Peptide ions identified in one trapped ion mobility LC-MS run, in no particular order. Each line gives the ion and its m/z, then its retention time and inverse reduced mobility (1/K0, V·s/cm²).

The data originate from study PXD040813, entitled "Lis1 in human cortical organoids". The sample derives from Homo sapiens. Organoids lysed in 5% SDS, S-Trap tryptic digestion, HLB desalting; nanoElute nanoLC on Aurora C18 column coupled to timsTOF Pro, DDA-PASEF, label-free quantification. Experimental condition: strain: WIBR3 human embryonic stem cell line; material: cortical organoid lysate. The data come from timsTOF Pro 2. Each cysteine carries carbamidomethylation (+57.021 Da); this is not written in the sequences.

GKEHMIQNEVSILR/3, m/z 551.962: 45.0 min, 1/K0 0.775
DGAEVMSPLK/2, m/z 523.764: 35.2 min, 1/K0 0.805
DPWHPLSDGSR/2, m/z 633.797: 30.0 min, 1/K0 0.890
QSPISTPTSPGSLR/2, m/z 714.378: 34.4 min, 1/K0 0.931
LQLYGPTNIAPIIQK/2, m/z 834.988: 63.9 min, 1/K0 1.060
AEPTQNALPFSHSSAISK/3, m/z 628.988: 36.3 min, 1/K0 0.836
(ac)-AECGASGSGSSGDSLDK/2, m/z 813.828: 20.1 min, 1/K0 1.033
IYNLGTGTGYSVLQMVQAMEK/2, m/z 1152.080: 88.9 min, 1/K0 1.199
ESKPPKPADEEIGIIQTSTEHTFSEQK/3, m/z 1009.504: 48.0 min, 1/K0 1.030
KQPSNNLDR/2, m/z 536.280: 2.9 min, 1/K0 0.819
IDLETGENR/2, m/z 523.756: 20.3 min, 1/K0 0.813
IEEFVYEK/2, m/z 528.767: 32.9 min, 1/K0 0.825
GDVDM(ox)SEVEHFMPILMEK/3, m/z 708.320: 68.0 min, 1/K0 0.835
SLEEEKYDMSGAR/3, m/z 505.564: 21.3 min, 1/K0 0.790
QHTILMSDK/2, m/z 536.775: 11.9 min, 1/K0 0.848
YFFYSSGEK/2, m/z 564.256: 37.6 min, 1/K0 0.863
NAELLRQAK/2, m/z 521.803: 9.1 min, 1/K0 0.842
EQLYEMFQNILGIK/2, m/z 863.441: 98.8 min, 1/K0 1.052
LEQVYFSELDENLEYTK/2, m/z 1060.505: 66.2 min, 1/K0 1.152
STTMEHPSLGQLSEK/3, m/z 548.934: 30.0 min, 1/K0 0.756
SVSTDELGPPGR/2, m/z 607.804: 26.2 min, 1/K0 0.858
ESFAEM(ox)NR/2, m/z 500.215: 8.7 min, 1/K0 0.793
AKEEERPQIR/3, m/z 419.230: 4.1 min, 1/K0 0.712
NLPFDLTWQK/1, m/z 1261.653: 65.6 min, 1/K0 1.522
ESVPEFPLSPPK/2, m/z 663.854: 54.7 min, 1/K0 0.934
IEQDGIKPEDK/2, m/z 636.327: 10.0 min, 1/K0 0.897
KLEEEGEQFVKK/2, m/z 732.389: 17.6 min, 1/K0 0.996
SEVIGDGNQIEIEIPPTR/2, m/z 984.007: 60.6 min, 1/K0 1.097
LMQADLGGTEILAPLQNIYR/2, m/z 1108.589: 83.3 min, 1/K0 1.198
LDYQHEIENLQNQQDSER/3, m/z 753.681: 44.7 min, 1/K0 0.849
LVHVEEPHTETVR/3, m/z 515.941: 19.4 min, 1/K0 0.837
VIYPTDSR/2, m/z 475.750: 17.0 min, 1/K0 0.804
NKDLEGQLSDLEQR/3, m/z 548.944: 39.6 min, 1/K0 0.749
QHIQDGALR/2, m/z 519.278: 8.1 min, 1/K0 0.798
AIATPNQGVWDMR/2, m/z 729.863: 48.0 min, 1/K0 0.960
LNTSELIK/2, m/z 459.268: 30.3 min, 1/K0 0.773
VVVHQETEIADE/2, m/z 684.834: 25.2 min, 1/K0 0.920